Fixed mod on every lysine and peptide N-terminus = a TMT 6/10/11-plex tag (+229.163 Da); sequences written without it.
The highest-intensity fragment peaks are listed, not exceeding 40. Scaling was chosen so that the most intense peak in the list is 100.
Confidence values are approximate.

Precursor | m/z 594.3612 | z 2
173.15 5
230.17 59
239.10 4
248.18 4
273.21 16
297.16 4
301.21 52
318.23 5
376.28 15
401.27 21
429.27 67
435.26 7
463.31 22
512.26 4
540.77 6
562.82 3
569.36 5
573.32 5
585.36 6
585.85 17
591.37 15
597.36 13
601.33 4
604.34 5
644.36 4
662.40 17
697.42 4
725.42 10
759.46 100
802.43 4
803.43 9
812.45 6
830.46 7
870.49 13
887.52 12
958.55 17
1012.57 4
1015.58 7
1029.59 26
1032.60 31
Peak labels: [(230.17, "cleaved tag"), (273.21, "a1"), (297.16, "int(QPA)"), (301.21, "b1"), (376.28, "y1"), (401.27, "a2"), (429.27, "b2"), (435.26, "y6-H2O 2+"), (463.31, "y2"), (569.36, "a4"), (585.36, "prec-H2O 2+"), (585.85, "prec-NH3 2+"), (591.37, "y3"), (597.36, "b4"), (662.40, "y4"), (697.42, "a5"), (725.42, "b5"), (759.46, "y5"), (812.45, "b6"), (870.49, "y6-NH3"), (887.52, "y6")]
Call: AQPAQSK
Posterior probability: 0.99
PTMs: only the fixed ones | Chemical formula: C46[13C]8H92N12[15N]2O15 | Theoretical neutral mass: 1186.7076 Da | Error: +0.2 ppm | Bond coverage: 6 of 6 | Precursor neutral mass: 1186.708 Da | Residues the ladder does not order: none

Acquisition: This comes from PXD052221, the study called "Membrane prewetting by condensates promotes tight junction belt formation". Sample source (organism): Canis lupus familiaris. The sample: strain: MDCK-II. Digest: trypsin. MS/MS acquired on Orbitrap Fusion Lumos.